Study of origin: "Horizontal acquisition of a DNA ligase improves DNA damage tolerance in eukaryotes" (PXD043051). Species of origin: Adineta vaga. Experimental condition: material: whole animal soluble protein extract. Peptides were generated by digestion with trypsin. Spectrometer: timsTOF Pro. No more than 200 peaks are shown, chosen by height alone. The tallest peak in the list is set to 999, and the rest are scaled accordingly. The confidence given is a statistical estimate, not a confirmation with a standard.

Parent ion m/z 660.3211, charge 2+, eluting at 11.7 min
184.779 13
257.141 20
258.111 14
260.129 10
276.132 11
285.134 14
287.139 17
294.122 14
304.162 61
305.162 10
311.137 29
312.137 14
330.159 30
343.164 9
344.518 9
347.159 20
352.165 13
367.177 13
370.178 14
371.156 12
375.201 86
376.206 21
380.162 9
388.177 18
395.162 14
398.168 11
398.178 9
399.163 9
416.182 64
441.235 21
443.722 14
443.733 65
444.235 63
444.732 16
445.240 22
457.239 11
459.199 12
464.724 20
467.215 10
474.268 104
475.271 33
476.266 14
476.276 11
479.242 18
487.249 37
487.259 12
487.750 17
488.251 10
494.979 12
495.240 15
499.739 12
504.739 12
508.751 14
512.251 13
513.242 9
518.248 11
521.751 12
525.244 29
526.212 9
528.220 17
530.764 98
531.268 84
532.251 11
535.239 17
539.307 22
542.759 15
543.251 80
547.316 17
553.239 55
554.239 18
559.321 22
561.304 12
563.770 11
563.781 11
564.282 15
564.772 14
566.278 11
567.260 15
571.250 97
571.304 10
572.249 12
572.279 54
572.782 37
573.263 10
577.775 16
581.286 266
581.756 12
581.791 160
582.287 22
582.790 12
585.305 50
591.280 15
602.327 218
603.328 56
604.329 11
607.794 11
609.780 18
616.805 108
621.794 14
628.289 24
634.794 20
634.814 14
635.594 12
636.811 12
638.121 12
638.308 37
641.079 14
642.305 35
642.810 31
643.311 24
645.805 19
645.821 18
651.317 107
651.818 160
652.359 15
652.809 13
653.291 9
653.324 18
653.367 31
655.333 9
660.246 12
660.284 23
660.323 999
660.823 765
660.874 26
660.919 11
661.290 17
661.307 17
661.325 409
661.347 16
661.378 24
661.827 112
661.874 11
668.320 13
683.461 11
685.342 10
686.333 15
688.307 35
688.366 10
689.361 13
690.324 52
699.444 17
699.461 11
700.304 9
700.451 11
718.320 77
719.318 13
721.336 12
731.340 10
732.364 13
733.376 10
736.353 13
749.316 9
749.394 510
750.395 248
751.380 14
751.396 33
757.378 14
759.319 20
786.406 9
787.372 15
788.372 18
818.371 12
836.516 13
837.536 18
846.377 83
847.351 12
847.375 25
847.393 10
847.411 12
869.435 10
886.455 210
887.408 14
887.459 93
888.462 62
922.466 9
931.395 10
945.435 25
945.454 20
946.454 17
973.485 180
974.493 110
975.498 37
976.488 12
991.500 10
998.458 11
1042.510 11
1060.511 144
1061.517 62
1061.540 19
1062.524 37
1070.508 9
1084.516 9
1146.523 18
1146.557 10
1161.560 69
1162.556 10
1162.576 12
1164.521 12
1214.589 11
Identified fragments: [(304.162, "y2"), (375.201, "y3"), (474.268, "y4"), (602.327, "y5"), (749.394, "y6"), (886.455, "y7"), (443.733, "y7++"), (973.485, "y8"), (487.249, "y8++"), (1060.511, "y9"), (530.764, "y9++"), (1161.560, "y10"), (581.286, "y10++"), (616.805, "y11++"), (260.129, "b3"), (347.159, "b4"), (571.250, "b6"), (718.320, "b7"), (846.377, "b8"), (945.435, "b9"), (508.751, "b10++"), (573.263, "b11++"), (287.139, "y2-NH3"), (457.239, "y4-NH3"), (585.305, "y5-NH3"), (732.364, "y6-NH3"), (869.435, "y7-NH3"), (1042.510, "y9-H2O"), (521.751, "y9-H2O++"), (572.279, "y10-H2O++"), (1214.589, "y11-H2O"), (607.794, "y11-H2O++"), (416.182, "b5-H2O"), (553.239, "b6-H2O"), (700.304, "b7-H2O"), (998.458, "b10-H2O"), (499.739, "b10-H2O++"), (543.251, "a6"), (690.324, "a7"), (651.317, "p-H2O++"), (651.818, "p-NH3++"), (660.323, "p++"), (257.141, "HF-CO internal"), (285.134, "HF internal"), (459.199, "SSHF internal"), (305.162, "y2 13C"), (376.206, "y3 13C"), (444.235, "y7++ 13C"), (444.732, "y7++ 13C2"), (475.271, "y4 13C"), (476.276, "y4 13C2"), (487.750, "y8++ 13C"), (488.251, "y8++ 13C2"), (531.268, "y9++ 13C"), (554.239, "b6-H2O 13C"), (572.249, "b6 13C"), (572.782, "y10-H2O++ 13C"), (581.791, "y10++ 13C"), (582.287, "y10++ 13C2"), (582.790, "y10++ 13C3"), (603.328, "y5 13C"), (604.329, "y5 13C2"), (660.823, "p++ 13C"), (719.318, "b7 13C"), (750.395, "y6 13C"), (751.396, "y6 13C2"), (847.375, "b8 13C"), (887.459, "y7 13C"), (888.462, "y7 13C2"), (974.493, "y8 13C"), (975.498, "y8 13C2"), (1061.517, "y9 13C"), (1062.524, "y9 13C2"), (1162.556, "y10 13C")]
Top hit: SATSSHFQVAER [99%]
Error: +0.8 ppm
Order not shown by the fragments: none